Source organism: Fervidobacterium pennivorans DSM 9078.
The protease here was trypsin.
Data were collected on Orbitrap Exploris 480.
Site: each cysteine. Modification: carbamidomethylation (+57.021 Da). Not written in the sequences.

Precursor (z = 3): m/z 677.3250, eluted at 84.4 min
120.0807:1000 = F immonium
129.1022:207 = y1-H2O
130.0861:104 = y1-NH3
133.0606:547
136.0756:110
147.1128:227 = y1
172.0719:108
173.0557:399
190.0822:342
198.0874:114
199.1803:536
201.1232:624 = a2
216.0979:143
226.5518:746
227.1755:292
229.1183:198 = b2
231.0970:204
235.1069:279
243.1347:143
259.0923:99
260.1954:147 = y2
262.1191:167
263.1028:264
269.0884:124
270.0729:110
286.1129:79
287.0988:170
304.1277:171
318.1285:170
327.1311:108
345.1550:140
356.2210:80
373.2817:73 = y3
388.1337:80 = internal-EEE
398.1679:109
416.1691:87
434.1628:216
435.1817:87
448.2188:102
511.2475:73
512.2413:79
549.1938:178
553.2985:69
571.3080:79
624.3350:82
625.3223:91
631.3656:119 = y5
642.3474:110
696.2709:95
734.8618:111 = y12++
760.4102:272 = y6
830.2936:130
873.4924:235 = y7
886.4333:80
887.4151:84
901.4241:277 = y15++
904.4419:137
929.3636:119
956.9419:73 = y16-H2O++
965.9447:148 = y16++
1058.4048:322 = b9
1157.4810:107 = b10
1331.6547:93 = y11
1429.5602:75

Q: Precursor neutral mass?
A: First m/z − 1.00728, then × 3: 2028.953 Da.

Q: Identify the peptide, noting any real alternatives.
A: VEGFEHDEDVLEEELLK
Conf.: 0.99
Other candidates: none found

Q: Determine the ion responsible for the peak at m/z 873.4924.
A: The annotation at m/z 873.4924 is y7, which stands for the last 7 residues (LEEELLK), charge 1+.

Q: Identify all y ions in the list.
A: y1, y2, y3, y5, y6, y7, y11, y12, y15 and y16.

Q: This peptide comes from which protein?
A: TIGR00153 family protein (Ferpe_1754, H9UE64), residues 154 to 170.

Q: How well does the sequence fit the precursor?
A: Compared with the calculated m/z (677.3249), the error amounts to +0.2 ppm.